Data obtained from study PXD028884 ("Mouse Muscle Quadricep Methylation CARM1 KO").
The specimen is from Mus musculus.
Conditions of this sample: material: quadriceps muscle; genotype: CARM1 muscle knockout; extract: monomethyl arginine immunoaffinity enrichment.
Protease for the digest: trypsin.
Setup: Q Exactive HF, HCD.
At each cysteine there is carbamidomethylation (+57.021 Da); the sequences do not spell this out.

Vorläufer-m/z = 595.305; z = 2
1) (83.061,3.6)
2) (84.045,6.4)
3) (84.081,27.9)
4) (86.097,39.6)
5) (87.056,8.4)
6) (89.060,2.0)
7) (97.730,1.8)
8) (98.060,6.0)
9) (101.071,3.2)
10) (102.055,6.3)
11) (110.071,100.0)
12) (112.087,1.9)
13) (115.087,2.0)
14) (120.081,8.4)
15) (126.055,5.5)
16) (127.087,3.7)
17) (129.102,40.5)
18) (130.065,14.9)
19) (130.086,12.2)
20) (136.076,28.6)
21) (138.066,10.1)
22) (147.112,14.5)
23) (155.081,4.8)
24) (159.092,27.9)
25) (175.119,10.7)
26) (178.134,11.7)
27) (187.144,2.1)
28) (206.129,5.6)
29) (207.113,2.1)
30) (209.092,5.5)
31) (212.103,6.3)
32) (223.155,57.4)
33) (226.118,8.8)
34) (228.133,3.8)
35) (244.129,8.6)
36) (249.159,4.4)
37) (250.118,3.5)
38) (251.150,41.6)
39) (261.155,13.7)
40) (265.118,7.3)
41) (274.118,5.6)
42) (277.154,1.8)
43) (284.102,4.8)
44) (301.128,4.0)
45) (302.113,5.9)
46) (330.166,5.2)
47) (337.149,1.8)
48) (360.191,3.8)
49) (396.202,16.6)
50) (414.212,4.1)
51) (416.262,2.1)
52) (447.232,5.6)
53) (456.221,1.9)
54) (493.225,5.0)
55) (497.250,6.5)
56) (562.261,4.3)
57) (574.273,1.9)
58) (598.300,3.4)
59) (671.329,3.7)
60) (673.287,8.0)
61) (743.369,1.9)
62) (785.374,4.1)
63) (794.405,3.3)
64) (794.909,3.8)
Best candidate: HLYTIDWNK
Certainty: 99%
Mods: none
Explained intensity: 73%
Bond coverage: 6 of 8
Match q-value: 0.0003
Stretches of unproven order: H1-L2, T4-I5
Peaks accounted for:
  84.081 imm K-NH3
  86.097 imm L/I
  87.056 imm N
  110.071 imm H
  129.102 y1-H2O
  130.086 y1-NH3
  136.076 imm Y
  147.112 y1
  159.092 imm W
  223.155 a2
  244.129 y2-NH3
  249.159 int LY-CO
  251.150 b2
  261.155 y2
  265.118 int YT
  274.118 int DW-CO
  277.154 int LY
  301.128 int WN
  302.113 int DW
  330.166 int TID
  396.202 b3-H2O
  414.212 b3
  447.232 y3
  456.221 b7-H2O²⁺
  493.225 int YTID
  497.250 b4-H2O
  562.261 y4
  743.369 b6